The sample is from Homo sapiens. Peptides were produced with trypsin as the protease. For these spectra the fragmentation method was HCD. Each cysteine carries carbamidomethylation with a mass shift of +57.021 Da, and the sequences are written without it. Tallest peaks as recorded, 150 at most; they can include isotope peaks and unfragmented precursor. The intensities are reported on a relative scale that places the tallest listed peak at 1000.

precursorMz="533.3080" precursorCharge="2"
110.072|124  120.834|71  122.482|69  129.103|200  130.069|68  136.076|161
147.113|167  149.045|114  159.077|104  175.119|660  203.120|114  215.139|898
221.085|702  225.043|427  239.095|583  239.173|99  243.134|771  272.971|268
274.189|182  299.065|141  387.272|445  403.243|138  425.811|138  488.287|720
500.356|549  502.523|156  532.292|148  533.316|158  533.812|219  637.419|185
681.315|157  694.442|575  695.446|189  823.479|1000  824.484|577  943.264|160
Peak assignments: 110.072 = imm. H, 175.119 = y1, 215.139 = a2, 243.134 = b2, 274.189 = y2, 387.272 = y3, 403.243 = y7-H2O 2+, 500.356 = y4, 637.419 = y5, 694.442 = y6, 695.446 = y6 13C, 823.479 = y7, 824.484 = y7 13C
Rank 1: LQ[Deamidated]EGHLLVR (confidence 99%)
PTMs: deamidation on Q2 | Elemental formula: C47H80N14O14 | Theoretical neutral mass: 1064.5978 Da | Error: +3.4 ppm | Share of listed intensity explained: 55% | Backbone bonds with an ion: 7 of 8 | Protein match: Receptor-type tyrosine-protein phosphatase U (PTPRU, Q92729) | Protein positions: 1329-1337 | Species: Homo sapiens | Order not fixed by the main ion series: L1-Q2